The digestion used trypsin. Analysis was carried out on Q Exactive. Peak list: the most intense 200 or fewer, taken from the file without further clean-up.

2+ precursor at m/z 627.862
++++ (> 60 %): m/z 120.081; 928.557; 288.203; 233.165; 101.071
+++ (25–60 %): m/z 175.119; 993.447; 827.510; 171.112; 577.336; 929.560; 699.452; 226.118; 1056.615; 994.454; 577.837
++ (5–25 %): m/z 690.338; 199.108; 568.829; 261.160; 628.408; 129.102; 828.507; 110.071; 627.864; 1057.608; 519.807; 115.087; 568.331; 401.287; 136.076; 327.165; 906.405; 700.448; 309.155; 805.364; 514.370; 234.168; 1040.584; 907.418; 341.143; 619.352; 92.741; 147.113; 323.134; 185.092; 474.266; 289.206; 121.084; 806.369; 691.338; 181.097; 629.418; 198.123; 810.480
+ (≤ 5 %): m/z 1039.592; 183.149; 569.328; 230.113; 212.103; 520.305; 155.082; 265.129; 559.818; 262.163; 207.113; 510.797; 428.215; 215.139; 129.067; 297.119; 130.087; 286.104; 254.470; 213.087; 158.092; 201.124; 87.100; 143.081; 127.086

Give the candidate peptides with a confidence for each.
- TPQTQANLILR: 99%

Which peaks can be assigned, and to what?
175.12 (y1+), 288.20 (y2+), 401.29 (y3+), 514.37 (y4+), 699.45 (y6+), 827.51 (y7+), 928.56 (y8+), 1056.62 (y9+), 577.34 (y10++), 199.11 (b2+), 327.17 (b3+), 428.22 (b4+), 158.09 (y1-NH3+), 810.48 (y7-NH3+), 1039.59 (y9-NH3+), 519.81 (y9-H2O++), 568.33 (y10-H2O++), 568.83 (y10-NH3++), 181.10 (b2-H2O+), 309.16 (b3-H2O+), 171.11 (a2+), 619.35 (parent-NH3++), 627.86 (parent++), 198.12 (int. PQ-CO), 212.10 (int. QT-H2O), 226.12 (int. PQ), 230.11 (int. QT), 101.07 (immonium Q), 289.21 (y2+ isotope), 520.31 (y9-H2O++ isotope), 569.33 (y10-NH3++ isotope), 577.84 (y10++ isotope), 700.45 (y6+ isotope), 828.51 (y7+ isotope), 929.56 (y8+ isotope)

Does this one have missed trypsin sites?
None.